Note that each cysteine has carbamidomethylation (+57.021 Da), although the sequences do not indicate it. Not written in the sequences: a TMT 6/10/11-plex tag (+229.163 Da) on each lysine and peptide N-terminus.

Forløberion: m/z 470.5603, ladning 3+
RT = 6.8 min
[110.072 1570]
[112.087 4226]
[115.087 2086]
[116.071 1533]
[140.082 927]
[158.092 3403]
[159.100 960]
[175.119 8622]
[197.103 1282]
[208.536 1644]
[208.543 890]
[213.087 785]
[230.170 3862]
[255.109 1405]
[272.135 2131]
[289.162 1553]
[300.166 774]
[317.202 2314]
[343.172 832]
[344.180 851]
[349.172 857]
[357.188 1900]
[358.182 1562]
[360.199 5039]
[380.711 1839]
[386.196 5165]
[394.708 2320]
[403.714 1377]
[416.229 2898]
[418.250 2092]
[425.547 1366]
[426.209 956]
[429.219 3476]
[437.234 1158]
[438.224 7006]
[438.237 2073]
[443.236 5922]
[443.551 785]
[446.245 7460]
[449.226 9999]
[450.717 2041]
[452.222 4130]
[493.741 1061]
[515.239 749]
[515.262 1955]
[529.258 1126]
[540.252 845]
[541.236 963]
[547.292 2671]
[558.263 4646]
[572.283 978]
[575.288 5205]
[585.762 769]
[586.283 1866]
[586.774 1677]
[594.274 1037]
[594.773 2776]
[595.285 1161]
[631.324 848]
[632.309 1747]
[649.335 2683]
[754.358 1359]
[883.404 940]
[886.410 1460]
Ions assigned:
175.119: y1
289.162: y2
360.199: y3
317.202: b1
446.245: b2
575.288: b3
632.309: b4
394.708: b5++
452.222: b6++
158.092: y1-NH3
272.135: y2-NH3
343.172: y3-NH3
443.236: y4-CH4SO
558.263: y5-CH4SO
386.196: b5-NH3++
886.410: b6-NH3
418.250: a2
547.292: a3
449.226: parent-CH4SO+++
112.087: imm. R-NH3
230.170: tag ion
Peptide: SEEGRDM(+15.99)ANR
Posterior probability: 99%
Modified residues: oxidation on M7 | Chemical formula: C51[13C]4H93N18[15N]O22S | Theoretical neutral mass: 1408.6568 Da | Bond coverage: 9 of 9 | From protein: Rho-related GTP-binding protein RhoC (RHOC, P08134) | Location: 141-150 | Taxon: Homo sapiens

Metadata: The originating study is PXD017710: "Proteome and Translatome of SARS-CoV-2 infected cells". The origin of the sample is Homo sapiens. Recorded for this sample: run type: fraction series; material: cells; fraction: 1. Enzyme: trypsin. Instrument used: Q Exactive HF. Fragmentation used: HCD.